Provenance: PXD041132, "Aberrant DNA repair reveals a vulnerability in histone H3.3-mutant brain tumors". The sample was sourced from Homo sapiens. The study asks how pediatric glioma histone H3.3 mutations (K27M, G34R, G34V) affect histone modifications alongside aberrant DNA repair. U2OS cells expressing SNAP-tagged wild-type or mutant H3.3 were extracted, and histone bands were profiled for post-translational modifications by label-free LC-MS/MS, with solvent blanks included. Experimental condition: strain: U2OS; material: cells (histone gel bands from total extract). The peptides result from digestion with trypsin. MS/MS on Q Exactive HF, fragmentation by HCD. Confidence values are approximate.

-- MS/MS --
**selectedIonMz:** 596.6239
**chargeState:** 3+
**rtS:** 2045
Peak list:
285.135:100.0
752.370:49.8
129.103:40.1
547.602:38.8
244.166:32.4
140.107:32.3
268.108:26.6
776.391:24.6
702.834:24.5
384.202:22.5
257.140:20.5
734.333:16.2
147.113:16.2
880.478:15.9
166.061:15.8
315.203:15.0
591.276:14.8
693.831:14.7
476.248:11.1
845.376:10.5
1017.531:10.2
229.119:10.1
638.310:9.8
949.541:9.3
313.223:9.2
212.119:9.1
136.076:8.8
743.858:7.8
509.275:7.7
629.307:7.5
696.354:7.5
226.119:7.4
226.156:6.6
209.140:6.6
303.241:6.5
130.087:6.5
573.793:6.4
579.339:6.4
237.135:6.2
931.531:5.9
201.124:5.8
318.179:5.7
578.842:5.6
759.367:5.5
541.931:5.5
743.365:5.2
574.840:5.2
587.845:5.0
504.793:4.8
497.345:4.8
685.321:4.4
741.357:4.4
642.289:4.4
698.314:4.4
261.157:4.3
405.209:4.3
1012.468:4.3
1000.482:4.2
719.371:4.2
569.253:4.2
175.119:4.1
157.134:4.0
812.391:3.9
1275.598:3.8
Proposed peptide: FHVEEEGK(prop)GKDASGNK
Chance of being right: 90%
Next best: none
Matched intensity: 62%; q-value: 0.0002; Taxon: Homo sapiens; Measured neutral mass: 1786.850 Da; Order taken from the database: G7-K8
Peak labels:
129.10	y1-H2O
130.09	y1-NH3
147.11	y1
201.12	VE-CO internal
209.14	HV-CO internal
229.12	VE internal
237.14	HV internal
257.14	a2
261.16	y2
285.14	b2
318.18	y3
384.20	b3
405.21	y4
476.25	y5
509.28	y10^2+
547.60	y15^3+
573.79	y11^2+
591.28	y6
629.31	y12-H2O^2+
638.31	y12^2+
642.29	b5
693.83	y13-H2O^2+
702.83	y13^2+
719.37	y7
743.37	y14-H2O^2+
743.86	y14-NH3^2+
752.37	y14^2+
759.37	y8-NH3
776.39	y8
812.39	y15-NH3^2+
1012.47	b8
1017.53	y10